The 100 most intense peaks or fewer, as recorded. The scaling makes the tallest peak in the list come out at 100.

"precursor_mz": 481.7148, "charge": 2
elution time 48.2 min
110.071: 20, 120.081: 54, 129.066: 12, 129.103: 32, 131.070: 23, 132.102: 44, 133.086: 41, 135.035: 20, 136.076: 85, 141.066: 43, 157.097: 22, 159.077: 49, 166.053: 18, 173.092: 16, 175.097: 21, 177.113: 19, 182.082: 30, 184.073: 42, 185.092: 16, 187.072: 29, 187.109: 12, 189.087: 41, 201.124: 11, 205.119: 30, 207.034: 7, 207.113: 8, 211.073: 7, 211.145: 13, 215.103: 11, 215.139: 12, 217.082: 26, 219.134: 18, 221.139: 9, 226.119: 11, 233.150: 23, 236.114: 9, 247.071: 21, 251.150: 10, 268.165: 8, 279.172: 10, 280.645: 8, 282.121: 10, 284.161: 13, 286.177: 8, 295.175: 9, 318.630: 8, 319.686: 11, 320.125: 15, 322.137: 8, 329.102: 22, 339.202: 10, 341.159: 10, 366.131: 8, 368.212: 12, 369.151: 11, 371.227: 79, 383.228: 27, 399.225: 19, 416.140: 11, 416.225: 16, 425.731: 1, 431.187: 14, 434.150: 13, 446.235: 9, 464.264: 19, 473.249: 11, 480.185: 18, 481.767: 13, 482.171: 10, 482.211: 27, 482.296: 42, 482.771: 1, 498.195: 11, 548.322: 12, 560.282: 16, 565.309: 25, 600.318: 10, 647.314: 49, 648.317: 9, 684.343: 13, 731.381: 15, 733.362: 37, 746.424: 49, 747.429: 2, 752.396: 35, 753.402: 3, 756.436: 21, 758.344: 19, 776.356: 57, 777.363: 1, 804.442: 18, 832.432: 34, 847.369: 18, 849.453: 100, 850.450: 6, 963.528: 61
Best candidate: GEESSGHFL
Confidence: 99%
Modified residues: none; Elemental formula: C41H59N11O16; Precursor mass error: +1.0 ppm; Backbone bonds with an ion: 7 of 8; Protein match: Sal-like protein 2 (SALL2, Q9Y467); Position in protein: 118-126; Taxon: Homo sapiens; Order not fixed by the main ion series: G1-E2
Peak labels: 132.10 is y1+ | 279.17 is y2+ | 416.23 is y3+ | 473.25 is y4+ | 560.28 is y5+ | 280.65 is y5++ | 647.31 is y6+ | 776.36 is y7+ | 187.07 is b2+ | 758.34 is y7-H2O+ | 159.08 is a2+ | 110.07 is imm(H) | 120.08 is imm(F) | 648.32 is y6+ M+1 | 777.36 is y7+ M+1

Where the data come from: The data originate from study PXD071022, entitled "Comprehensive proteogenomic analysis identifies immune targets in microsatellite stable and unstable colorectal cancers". Sample origin: Homo sapiens. Recorded for this sample: material: primary tumor tissue (colon); clinical group: colorectal adenocarcinoma; extract: HLA class I peptides (W6/32 immunoprecipitation). No protease digestion was performed before the peptides were measured. Spectrometer: Orbitrap Ascend.